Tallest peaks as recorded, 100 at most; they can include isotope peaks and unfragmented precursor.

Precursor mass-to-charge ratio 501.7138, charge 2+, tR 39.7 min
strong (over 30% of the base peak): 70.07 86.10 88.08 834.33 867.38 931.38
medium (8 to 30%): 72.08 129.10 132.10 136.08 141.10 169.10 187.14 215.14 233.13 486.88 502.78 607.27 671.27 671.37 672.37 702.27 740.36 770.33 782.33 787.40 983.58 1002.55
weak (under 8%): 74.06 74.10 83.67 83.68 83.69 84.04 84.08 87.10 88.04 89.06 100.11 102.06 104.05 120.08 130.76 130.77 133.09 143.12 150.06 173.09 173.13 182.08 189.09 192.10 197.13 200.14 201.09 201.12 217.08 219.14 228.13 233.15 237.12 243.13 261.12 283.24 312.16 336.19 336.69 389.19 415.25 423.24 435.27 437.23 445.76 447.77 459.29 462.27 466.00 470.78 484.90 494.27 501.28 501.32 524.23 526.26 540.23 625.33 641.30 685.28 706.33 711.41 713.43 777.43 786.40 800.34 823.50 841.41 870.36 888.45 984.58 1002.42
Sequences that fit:
1. APYMRSM[Oxidation]M (prob. 0.95)
Mods: oxidation on M7
Molecular formula: C41H67N11O12S3
Monoisotopic mass: 1001.4133 Da
Matched intensity: 41%
Order not fixed by the main ion series: R5-S6
Interpreted peaks:
70.07 → imm P
104.05 → imm M
136.08 → imm Y
141.10 → a2
150.06 → y1
169.10 → b2
540.23 → y4
607.27 → y5-64
671.27 → y5
706.33 → b6
770.33 → y6-64
782.33 → internal-PYMRSM[Oxidation]
834.33 → y6
867.38 → y7-64
931.38 → y7
1002.42 → p

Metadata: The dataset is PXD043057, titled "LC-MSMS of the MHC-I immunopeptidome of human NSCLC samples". Sample species: Homo sapiens. Recorded for this sample: material: lung tumor tissue; clinical group: non-small cell lung carcinoma; extract: MHC class I immunoprecipitation (W6/32), eluted peptides. No protease digestion was performed before the peptides were measured. MS instrument: orbitrap.